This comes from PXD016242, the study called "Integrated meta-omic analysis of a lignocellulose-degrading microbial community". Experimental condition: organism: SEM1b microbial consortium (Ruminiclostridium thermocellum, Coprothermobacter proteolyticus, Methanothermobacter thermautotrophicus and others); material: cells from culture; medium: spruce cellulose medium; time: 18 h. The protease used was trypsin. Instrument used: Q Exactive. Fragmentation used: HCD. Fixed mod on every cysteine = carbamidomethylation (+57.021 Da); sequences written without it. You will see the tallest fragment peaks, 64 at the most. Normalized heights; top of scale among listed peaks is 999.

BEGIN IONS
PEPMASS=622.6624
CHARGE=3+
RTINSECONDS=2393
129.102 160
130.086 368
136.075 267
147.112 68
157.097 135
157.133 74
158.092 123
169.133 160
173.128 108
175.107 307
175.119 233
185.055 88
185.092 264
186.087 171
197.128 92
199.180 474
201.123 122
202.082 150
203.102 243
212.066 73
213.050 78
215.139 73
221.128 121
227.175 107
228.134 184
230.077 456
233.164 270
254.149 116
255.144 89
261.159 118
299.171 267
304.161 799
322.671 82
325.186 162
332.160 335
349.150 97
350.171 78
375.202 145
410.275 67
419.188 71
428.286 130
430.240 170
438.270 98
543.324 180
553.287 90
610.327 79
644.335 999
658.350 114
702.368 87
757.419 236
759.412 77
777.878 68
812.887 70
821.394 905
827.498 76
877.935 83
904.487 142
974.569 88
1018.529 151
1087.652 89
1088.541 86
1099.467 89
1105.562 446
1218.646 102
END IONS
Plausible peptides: {"TTFLNALSNFIPKDER": "99%"}
Modified residues: none
Precursor mass error: -1.6 ppm
Explained intensity: 54%
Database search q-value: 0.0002
Protein's organism: Acetivibrio thermocellus
Neutral mass: 1864.965 Da
Stretches of unproven order: N5-A6, P12-K13
Annotation: 158.092 (y1-NH3+) | 173.128 (internal-LS-CO) | 175.107 (a2+) | 175.119 (y1+) | 185.092 (b2-H2O+) | 186.087 (internal-NA) | 201.123 (internal-LS) | 202.082 (internal-SN) | 203.102 (b2+) | 228.134 (internal-LN) | 233.164 (internal-FL-CO) | 261.159 (internal-FL) | 299.171 (internal-LNA) | 304.161 (y2+) | 322.671 (y5++) | 332.160 (b3-H2O+) | 349.150 (internal-SNF) | 350.171 (b3+) | 375.202 (internal-FLN) | 419.188 (y3+) | 553.287 (y9++) | 644.335 (y5+) | 702.368 (y12++) | 757.419 (y6+) | 904.487 (y7+) | 1018.529 (y8+) | 1088.541 (y9-NH3+) | 1105.562 (y9+) | 1218.646 (y10+)